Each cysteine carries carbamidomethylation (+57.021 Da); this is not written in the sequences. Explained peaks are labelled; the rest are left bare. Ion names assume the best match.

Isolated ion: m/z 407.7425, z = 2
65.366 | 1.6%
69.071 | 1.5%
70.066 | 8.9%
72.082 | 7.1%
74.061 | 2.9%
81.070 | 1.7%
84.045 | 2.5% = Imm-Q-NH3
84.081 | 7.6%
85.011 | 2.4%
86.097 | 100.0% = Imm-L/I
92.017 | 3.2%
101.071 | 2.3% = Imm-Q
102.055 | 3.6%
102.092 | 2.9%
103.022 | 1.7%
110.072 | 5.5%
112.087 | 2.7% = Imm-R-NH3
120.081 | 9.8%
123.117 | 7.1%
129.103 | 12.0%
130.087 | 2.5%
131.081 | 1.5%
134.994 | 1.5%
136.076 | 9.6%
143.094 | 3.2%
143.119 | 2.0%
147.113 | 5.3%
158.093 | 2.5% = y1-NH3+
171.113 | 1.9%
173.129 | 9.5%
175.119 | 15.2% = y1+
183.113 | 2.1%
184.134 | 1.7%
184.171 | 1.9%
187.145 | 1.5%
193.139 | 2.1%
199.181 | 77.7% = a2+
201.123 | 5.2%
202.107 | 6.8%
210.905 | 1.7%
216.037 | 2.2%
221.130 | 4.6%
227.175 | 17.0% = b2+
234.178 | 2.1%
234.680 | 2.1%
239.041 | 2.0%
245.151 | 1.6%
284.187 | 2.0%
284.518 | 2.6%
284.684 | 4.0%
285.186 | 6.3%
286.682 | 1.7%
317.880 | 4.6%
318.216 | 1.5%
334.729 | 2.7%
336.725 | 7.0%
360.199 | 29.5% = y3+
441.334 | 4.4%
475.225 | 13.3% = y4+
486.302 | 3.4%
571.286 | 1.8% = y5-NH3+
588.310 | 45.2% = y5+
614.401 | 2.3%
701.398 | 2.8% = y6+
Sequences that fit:
1. LILDGQR [near certain]
PTMs: none
Matched intensity: 61%
Precursor neutral mass: 813.470 Da
Order not shown by the fragments: G5-Q6

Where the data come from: The digestion used trypsin. Run on Q Exactive HF-X, fragmented with HCD.